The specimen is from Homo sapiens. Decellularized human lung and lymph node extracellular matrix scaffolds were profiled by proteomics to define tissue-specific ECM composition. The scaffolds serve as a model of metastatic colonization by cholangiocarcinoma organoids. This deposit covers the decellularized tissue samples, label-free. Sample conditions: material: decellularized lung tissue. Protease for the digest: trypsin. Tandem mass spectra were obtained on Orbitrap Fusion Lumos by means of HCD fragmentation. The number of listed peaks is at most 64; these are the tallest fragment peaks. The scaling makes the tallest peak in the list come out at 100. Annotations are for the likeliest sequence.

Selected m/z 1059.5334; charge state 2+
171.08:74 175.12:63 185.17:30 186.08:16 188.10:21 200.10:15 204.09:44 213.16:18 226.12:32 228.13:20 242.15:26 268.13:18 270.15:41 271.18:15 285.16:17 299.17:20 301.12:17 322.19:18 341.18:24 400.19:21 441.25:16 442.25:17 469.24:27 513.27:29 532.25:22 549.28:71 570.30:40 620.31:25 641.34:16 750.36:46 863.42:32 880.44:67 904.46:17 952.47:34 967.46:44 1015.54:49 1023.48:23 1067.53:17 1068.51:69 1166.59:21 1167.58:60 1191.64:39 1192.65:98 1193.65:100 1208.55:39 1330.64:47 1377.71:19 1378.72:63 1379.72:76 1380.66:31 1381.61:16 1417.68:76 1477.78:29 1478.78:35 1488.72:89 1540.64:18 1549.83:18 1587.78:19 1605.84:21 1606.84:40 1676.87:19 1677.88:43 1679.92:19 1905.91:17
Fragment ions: y1 at 175.12, y2 at 322.19, y7 at 880.44, y8 at 967.46, y9 at 1068.51, y10 at 1167.58, y11 at 1330.64, y12 at 1417.68, y13 at 1488.72, y14 at 1587.78, y18 at 1905.91, b2 at 213.16, a2 at 185.17
Best hit: VISSGSVASYVTSPQGFQ(deam)FR [55%] / VISSGSVASYVTSPQ(deam)GFQFR [40%]
Positional isomers that this scan does not fully resolve.
Protein's organism: Homo sapiens | Neutral mass: 2117.052 Da